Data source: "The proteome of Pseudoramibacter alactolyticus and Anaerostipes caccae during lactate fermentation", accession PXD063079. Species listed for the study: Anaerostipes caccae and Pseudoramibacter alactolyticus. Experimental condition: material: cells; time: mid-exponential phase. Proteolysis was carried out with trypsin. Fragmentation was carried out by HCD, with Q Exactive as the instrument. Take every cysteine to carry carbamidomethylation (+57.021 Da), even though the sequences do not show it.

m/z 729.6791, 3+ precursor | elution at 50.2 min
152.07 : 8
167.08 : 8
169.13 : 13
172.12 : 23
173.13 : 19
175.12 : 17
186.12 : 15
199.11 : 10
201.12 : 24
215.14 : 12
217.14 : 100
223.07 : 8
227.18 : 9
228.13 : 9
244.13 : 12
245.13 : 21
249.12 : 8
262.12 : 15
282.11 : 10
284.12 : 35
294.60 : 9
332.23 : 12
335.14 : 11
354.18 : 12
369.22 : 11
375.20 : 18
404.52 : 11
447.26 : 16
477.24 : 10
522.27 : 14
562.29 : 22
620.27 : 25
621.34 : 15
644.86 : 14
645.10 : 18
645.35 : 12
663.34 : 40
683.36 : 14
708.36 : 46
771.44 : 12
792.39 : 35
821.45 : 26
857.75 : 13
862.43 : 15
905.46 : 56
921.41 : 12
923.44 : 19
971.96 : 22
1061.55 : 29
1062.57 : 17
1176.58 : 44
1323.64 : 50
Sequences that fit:
1. MLSGDFNVFDGVIETN[Deamidated]DGKK 0.99
Formula: C95H147N23O34S
Monoisotopic mass: 2186.0202 Da
Error: -2.1 ppm
Intensity explained: 51%
Bonds covered: 10 of 19
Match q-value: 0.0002
Protein match: Basic membrane protein (ANACAC_00400, B0MA26)
Organism: Anaerostipes caccae
Neutral mass: 2186.015 Da
Stretches of unproven order: M1-L2, S3-V8, G11-V12, G18-K20
Labelled peaks:
173.13 → int(LS-CO)
186.12 → int(GK)
201.12 → int(LS)
217.14 → a2
245.13 → b2
262.12 → int(FN)
332.23 → y3
447.26 → y4
522.27 → y10-H2O 2+
562.29 → y5
663.34 → y6
792.39 → y7
905.46 → y8
971.96 → y18 2+
1061.55 → y10
1176.58 → y11
1323.64 → y12